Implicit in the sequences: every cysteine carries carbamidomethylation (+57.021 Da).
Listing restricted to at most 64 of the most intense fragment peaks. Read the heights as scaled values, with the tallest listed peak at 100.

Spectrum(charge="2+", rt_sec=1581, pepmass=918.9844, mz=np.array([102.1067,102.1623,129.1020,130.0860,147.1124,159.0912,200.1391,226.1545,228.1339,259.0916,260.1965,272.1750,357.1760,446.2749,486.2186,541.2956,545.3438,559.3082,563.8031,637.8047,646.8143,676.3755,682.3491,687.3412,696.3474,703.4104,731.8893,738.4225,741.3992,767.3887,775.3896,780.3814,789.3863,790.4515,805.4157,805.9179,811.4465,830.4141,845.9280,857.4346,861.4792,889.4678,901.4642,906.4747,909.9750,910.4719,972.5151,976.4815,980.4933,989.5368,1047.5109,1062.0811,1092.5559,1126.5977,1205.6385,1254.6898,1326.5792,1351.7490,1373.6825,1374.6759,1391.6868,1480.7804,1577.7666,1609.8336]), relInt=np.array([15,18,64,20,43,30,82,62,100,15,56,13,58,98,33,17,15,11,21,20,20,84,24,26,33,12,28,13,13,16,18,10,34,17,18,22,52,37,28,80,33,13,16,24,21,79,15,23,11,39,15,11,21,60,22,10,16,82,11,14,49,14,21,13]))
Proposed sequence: NLEEPKHQASGTVWLK
Confidence: 99%
Competing matches: none close
Explained intensity: 78% | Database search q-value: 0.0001 | Protein match: Integrin alpha-7 (ITGA7, Q13683) | Position in protein: 593-608 | Species: Homo sapiens | Precursor neutral mass: 1835.954 Da | Order not fixed by the main ion series: N1-L2, G11-T12
Peak assignments: 228.1339 -> b2; 446.2749 -> y3; 676.3755 -> y12++; 200.1391 -> a2; 1351.7490 -> y12; 910.4719 -> prec-NH3++; 129.1020 -> y1-H2O; 226.1545 -> int PK; 1126.5977 -> y10; 357.1760 -> b3; 260.1965 -> y2; 1391.6868 -> b13; 147.1124 -> y1; 989.5368 -> y9; 830.4141 -> b7-H2O; 789.3863 -> b14++; 696.3474 -> b13++; 861.4792 -> y8; 486.2186 -> b4; 159.0912 -> W immonium; 845.9280 -> b15++; 731.8893 -> y13-H2O++; 687.3412 -> b13-H2O++; 976.4815 -> b8; 805.9179 -> y14++ M+1; 1577.7666 -> b14; 909.9750 -> prec-H2O++; 563.8031 -> y10++; 130.0860 -> y1-NH3; 637.8047 -> b12-H2O++; 646.8143 -> b12++; 805.4157 -> y14++; 1047.5109 -> b9; 259.0916 -> int EE; 972.5151 -> y9-NH3; 545.3438 -> y4; 1374.6759 -> b13-H2O M+1; 1480.7804 -> y13; 1609.8336 -> y14; 703.4104 -> y6; 1373.6825 -> b13-H2O; 1254.6898 -> y11; 780.3814 -> b14-H2O++

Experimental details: The sample derives from Homo sapiens. Recorded for this sample: material: right atrium biopsy; clinical group: mitral valve regurgitation; fraction: 12. The digesting enzyme was trypsin. Acquisition details: instrument Q Exactive, fragmentation HCD.